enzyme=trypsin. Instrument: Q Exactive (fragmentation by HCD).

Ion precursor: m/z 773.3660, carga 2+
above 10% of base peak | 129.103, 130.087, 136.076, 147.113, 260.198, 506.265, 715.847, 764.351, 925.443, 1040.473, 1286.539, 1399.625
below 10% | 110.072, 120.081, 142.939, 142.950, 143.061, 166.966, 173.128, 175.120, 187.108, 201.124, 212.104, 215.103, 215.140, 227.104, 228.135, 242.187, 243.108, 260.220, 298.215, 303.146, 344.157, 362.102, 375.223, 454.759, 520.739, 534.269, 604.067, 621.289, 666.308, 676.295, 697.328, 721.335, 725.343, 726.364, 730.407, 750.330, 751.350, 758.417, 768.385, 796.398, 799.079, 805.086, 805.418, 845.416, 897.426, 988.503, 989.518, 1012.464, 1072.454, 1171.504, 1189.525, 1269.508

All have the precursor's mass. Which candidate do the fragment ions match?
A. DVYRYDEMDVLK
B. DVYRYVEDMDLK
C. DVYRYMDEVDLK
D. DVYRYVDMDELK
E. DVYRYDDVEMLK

B, peptide DVYRYVEDMDLK. Matched b and y ions by option: 11 for A, 18 for B, 13 for C, 12 for D and 10 for E.

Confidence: 99%
Identified fragments: 129.10 (y1-H2O), 130.09 (y1-NH3), 136.08 (imm Y), 147.11 (y1), 187.11 (a2), 215.10 (b2), 242.19 (y2-H2O), 260.20 (y2), 362.10 (int(DMD)), 375.22 (y3), 506.27 (y4), 520.74 (b8^2), 534.27 (b4), 621.29 (y5), 697.33 (b5), 715.85 (y11^2), 750.33 (y6), 764.35 (prec-H2O^2), 796.40 (b6), 925.44 (b7), 1012.46 (y8), 1040.47 (b8), 1171.50 (b9), 1269.51 (b10-NH3), 1286.54 (b10), 1399.63 (b11)